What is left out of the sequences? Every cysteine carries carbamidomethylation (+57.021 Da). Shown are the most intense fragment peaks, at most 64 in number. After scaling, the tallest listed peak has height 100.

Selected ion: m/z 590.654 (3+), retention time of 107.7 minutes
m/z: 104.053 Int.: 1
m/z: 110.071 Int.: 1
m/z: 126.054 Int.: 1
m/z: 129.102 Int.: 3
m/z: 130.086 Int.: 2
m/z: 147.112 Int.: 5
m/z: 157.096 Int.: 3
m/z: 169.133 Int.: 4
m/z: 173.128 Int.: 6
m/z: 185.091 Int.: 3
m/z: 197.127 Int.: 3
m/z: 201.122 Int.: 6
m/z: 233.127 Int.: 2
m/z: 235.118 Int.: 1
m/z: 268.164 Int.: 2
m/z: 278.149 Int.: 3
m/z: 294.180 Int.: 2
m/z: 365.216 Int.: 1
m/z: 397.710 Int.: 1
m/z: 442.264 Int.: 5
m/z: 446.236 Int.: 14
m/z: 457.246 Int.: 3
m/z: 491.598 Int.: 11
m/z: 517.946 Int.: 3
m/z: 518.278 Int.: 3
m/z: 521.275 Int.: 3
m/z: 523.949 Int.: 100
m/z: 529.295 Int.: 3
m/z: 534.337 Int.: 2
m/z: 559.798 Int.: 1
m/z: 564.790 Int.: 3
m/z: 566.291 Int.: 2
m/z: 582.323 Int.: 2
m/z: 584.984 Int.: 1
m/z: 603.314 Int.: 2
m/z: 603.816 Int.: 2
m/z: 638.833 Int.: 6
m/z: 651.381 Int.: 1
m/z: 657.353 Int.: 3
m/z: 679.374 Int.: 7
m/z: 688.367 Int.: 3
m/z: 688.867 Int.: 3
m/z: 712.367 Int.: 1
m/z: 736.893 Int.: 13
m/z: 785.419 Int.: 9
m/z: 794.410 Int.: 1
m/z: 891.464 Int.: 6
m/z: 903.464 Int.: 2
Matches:
* LSPPVASGGIPHQSPPTK (99%)
Modified residues: none
Monoisotopic mass: 1768.9472 Da
Explained intensity: 80%
Backbone bonds with an ion: 12 of 17
Organism: Homo sapiens
Neutral mass: 1768.940 Da
Fragment ions:
147.112	y1
442.264	y4
529.295	y5
657.353	y6
794.410	y7
397.710	y7²⁺
891.464	y8
446.236	y8²⁺
559.798	y11²⁺
603.314	y12²⁺
638.833	y13²⁺
688.367	y14²⁺
736.893	y15²⁺
491.598	y15³⁺
785.419	y16²⁺
523.949	y16³⁺
201.122	b2
129.102	y1-H2O
130.086	y1-NH3
173.128	a2
268.164	PVA internal
294.180	PPV internal
365.216	PPVA internal
110.071	imm. H
603.816	y12²⁺ 13C
688.867	y14²⁺ 13C

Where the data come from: The sample was obtained from Homo sapiens. Digest: trypsin. Fragmentation mode: HCD.